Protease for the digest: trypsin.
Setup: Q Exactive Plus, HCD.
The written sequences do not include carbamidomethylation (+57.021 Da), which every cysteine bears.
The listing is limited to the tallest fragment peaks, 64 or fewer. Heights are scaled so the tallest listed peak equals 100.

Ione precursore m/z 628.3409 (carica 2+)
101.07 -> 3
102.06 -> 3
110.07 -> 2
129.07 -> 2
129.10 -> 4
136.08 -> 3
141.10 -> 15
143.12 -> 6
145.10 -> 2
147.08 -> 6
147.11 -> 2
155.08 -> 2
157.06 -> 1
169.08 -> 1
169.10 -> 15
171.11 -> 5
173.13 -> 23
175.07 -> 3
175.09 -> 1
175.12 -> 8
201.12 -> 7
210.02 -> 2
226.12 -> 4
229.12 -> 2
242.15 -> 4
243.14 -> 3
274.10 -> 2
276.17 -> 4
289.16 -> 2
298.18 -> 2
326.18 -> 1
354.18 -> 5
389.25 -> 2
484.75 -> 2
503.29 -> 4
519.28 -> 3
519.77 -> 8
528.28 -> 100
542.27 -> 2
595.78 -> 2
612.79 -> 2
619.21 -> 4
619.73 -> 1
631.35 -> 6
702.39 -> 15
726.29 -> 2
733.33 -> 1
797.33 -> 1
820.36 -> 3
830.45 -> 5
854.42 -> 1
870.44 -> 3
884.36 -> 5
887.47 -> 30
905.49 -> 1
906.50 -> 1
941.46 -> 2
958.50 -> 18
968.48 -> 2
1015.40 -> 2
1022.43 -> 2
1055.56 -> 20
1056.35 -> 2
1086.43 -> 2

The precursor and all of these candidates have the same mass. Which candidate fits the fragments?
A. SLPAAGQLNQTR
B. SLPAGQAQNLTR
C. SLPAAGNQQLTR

SLPAGQAQNLTR, candidate B.

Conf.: 99%
Matched peaks:
175.12	y1
276.17	y2
389.25	y3
503.29	y4
631.35	y5
702.39	y6
830.45	y7
887.47	y8
958.50	y9
1055.56	y10
528.28	y10++
201.12	b2
298.18	b3
870.44	y8-NH3
519.28	y10-H2O++
519.77	y10-NH3++
173.13	a2
129.07	internal-AG
141.10	internal-PA-CO
169.10	internal-PA
226.12	internal-PAG
354.18	internal-PAGQ
101.07	immonium Q
Apparently also in the isolation window: AVAMSATDGM[Oxidation]MR, charge 2, m/z 628.77; its peaks: b2 171.11, b3 242.15, y6 726.29, y7 797.33, y8 884.36, y9 1015.40, y10 1086.43